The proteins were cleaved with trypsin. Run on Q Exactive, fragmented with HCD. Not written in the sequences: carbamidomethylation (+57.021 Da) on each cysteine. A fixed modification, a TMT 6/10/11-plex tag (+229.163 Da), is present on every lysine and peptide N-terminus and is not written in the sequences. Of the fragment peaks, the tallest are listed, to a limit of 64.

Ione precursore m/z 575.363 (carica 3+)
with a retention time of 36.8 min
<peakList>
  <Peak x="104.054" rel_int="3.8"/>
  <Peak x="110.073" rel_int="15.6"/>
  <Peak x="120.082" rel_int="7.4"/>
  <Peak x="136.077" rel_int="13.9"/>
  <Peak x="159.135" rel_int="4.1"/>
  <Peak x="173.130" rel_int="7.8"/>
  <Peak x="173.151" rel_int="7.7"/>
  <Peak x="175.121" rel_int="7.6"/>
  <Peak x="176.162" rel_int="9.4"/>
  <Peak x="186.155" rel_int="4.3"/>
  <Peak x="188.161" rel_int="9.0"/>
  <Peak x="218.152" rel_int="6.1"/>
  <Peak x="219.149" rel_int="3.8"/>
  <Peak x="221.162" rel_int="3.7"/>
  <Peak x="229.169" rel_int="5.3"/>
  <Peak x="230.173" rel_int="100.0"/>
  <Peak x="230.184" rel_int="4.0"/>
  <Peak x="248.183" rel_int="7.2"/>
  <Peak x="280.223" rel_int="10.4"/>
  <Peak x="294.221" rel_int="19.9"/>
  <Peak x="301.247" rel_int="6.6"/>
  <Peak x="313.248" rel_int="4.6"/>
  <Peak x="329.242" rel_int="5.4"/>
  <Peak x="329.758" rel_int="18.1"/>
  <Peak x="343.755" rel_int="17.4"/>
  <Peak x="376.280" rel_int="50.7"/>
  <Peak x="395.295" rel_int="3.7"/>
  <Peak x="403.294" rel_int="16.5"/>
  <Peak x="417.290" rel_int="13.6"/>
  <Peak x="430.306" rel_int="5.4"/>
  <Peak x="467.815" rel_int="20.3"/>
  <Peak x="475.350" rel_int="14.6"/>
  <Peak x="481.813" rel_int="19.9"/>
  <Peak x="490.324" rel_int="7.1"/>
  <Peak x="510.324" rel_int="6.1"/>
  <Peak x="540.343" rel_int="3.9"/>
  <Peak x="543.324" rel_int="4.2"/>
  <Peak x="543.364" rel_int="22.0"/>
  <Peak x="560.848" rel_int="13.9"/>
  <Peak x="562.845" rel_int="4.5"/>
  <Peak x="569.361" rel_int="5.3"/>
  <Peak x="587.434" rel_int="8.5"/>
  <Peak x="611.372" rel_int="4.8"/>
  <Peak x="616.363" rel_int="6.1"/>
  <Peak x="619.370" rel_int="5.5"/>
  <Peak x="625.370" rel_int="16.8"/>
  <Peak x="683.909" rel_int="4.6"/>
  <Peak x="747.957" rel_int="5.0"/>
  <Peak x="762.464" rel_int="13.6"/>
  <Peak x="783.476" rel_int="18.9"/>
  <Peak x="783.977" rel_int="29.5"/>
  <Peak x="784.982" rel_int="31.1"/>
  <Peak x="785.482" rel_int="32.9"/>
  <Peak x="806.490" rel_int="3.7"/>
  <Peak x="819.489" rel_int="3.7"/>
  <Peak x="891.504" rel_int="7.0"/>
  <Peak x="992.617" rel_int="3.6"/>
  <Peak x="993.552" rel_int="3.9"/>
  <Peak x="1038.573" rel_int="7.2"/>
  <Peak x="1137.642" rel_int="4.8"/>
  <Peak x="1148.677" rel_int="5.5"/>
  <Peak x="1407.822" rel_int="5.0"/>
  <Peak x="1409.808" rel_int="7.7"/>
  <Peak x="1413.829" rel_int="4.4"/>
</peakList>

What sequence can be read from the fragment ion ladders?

A precursor at m/z 575.363 with charge 3+ means a neutral mass of 1723.067 Da.

y ions read from the C-terminal end; the starting point is water plus a proton (19.018):
y1 376.280: +357.262 = K(+229.16)
y2 475.350: +99.070 = V
y? 762.464: +287.114 = a mass that would fit T + W
y? 891.504: +129.040 = E
y? 1038.573: +147.069 = F
y? 1137.642: +99.069 = V
Delta mass, final y ion to intact peptide (MH+): 586.43 = K(+229.16) with the terminal +229.16

Here is the b series, read from the N-terminus and starting from a proton (1.007):
b1 587.434: +586.427 = K(+229.16) with the terminal +229.16
b? 1148.677: +561.243 = an open gap
From the final b ion to the full peptide (MH+, water subtracted): 557.39 = an open gap

Across the two ladders, b 1148.677 to the complement of y 762.464: 186.06 = a mass that would fit A + D, or E + G
Across the two ladders, b 1148.677 to the complement of y 475.350: 101.05 = T

These singly charged ions give only part of the sequence: KVFE{186.06}TVK.

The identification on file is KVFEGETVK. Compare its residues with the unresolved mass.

Gap 186.06 -> GE (186.064)
Calculated mass 1723.049 Da; observed 1723.067 Da.

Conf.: 0.99
Identified fragments: 376.280 -> y(1); 475.350 -> y(2); 762.464 -> y(5); 891.504 -> y(6); 1038.573 -> y(7); 1137.642 -> y(8); 587.434 -> b(1); 294.221 -> b(1)++; 343.755 -> b(2)++; 417.290 -> b(3)++; 481.813 -> b(4)++; 510.324 -> b(5)++; 1148.677 -> b(6); 625.370 -> b(7)++; 616.363 -> b(7)-H2O++; 569.361 -> parent-H2O+++; 120.082 -> immonium F; 230.173 -> intact tag